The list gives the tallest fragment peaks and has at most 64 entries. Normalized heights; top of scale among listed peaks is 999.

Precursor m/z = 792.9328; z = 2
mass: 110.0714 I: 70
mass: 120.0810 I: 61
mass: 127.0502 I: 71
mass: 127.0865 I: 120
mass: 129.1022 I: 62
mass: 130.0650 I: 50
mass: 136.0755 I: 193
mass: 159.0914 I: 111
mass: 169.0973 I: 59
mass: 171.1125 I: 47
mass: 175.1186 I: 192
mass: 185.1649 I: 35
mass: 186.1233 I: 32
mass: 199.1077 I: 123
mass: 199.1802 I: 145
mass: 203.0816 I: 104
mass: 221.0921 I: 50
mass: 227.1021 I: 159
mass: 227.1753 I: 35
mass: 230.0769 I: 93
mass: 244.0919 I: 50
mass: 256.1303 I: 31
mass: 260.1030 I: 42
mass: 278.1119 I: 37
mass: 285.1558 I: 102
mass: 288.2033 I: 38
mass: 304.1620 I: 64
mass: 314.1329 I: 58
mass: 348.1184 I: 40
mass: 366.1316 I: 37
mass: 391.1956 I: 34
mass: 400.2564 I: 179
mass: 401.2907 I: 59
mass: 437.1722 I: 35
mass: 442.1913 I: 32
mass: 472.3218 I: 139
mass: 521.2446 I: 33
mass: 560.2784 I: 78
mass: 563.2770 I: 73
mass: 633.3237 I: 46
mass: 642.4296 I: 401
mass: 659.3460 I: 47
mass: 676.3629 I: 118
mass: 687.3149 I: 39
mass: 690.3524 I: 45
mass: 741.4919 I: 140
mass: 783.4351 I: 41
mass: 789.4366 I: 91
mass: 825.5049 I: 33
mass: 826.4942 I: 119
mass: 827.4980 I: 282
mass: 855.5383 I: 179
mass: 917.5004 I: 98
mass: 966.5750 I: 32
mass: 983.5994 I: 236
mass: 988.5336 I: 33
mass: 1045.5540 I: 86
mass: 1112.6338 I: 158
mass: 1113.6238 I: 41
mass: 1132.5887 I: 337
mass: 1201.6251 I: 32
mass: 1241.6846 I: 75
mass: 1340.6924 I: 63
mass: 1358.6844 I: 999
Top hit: LIPESGAQILTASER
Confidence: 0.99
Matched intensity: 37%
Cleavages seen: 11 of 14
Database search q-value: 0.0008
Source protein: DNA gyrase subunit A (gyrA, P48372)
Location: 780-794
Species: Pseudomonas aeruginosa
Peptide ends: one end was not made by the enzyme
Stretches of unproven order: P3-E4, T11-A12
Ion assignments:
mass: 110.0714 I: 70 id: ?
mass: 120.0810 I: 61 id: ?
mass: 127.0502 I: 71 id: ?
mass: 127.0865 I: 120 id: ?
mass: 129.1022 I: 62 id: ?
mass: 130.0650 I: 50 id: ?
mass: 136.0755 I: 193 id: ?
mass: 159.0914 I: 111 id: ?
mass: 169.0973 I: 59 id: ?
mass: 171.1125 I: 47 id: ?
mass: 175.1186 I: 192 id: y1
mass: 185.1649 I: 35 id: ?
mass: 186.1233 I: 32 id: ?
mass: 199.1077 I: 123 id: ?
mass: 199.1802 I: 145 id: a2
mass: 203.0816 I: 104 id: ?
mass: 221.0921 I: 50 id: ?
mass: 227.1021 I: 159 id: ?
mass: 227.1753 I: 35 id: b2
mass: 230.0769 I: 93 id: ?
mass: 244.0919 I: 50 id: ?
mass: 256.1303 I: 31 id: ?
mass: 260.1030 I: 42 id: ?
mass: 278.1119 I: 37 id: ?
mass: 285.1558 I: 102 id: ?
mass: 288.2033 I: 38 id: ?
mass: 304.1620 I: 64 id: y2
mass: 314.1329 I: 58 id: int(PES)
mass: 348.1184 I: 40 id: ?
mass: 366.1316 I: 37 id: ?
mass: 391.1956 I: 34 id: y3
mass: 400.2564 I: 179 id: ?
mass: 401.2907 I: 59 id: ?
mass: 437.1722 I: 35 id: ?
mass: 442.1913 I: 32 id: int(PESGA)
mass: 472.3218 I: 139 id: ?
mass: 521.2446 I: 33 id: ?
mass: 560.2784 I: 78 id: ?
mass: 563.2770 I: 73 id: y5
mass: 633.3237 I: 46 id: ?
mass: 642.4296 I: 401 id: ?
mass: 659.3460 I: 47 id: y6-NH3
mass: 676.3629 I: 118 id: y6
mass: 687.3149 I: 39 id: ?
mass: 690.3524 I: 45 id: ?
mass: 741.4919 I: 140 id: ?
mass: 783.4351 I: 41 id: ?
mass: 789.4366 I: 91 id: y7
mass: 825.5049 I: 33 id: ?
mass: 826.4942 I: 119 id: ?
mass: 827.4980 I: 282 id: ?
mass: 855.5383 I: 179 id: ?
mass: 917.5004 I: 98 id: y8
mass: 966.5750 I: 32 id: ?
mass: 983.5994 I: 236 id: ?
mass: 988.5336 I: 33 id: y9
mass: 1045.5540 I: 86 id: y10
mass: 1112.6338 I: 158 id: ?
mass: 1113.6238 I: 41 id: ?
mass: 1132.5887 I: 337 id: y11
mass: 1201.6251 I: 32 id: ?
mass: 1241.6846 I: 75 id: ?
mass: 1340.6924 I: 63 id: y13-H2O
mass: 1358.6844 I: 999 id: y13

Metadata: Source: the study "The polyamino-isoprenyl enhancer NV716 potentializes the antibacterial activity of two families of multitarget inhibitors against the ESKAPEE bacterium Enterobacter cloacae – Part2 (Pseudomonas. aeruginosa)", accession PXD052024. organism=Pseudomonas aeruginosa BWHPSA046. Sample conditions: strain: PAO1; material: total cell lysate; extract: streptavidin enrichment of desthiobiotin-clicked proteins. Proteins were subjected to digestion with trypsin. Instrument used: Q Exactive Plus. Fragments with a clear isotope pattern were recalculated as singly charged ions.